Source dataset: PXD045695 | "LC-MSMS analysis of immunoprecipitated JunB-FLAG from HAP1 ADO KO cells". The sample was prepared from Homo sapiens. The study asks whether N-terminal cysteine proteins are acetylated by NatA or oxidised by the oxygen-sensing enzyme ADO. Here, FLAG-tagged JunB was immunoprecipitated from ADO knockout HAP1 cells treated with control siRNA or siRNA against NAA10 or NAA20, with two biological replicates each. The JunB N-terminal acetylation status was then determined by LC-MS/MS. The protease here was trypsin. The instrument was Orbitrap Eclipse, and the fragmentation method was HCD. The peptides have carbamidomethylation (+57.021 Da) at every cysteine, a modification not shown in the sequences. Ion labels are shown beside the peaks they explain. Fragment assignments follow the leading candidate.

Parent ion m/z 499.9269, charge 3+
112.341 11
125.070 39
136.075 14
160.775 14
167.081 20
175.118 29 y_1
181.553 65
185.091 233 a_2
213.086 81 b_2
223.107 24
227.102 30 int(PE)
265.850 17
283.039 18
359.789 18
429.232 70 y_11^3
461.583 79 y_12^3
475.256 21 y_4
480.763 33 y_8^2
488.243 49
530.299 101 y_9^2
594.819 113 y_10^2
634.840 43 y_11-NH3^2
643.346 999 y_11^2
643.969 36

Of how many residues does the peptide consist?
13 amino acid residues.

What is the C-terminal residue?
Arginine, written R.

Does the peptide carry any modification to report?
No, none.

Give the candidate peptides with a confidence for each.
DPPEVSLREATQR (confident)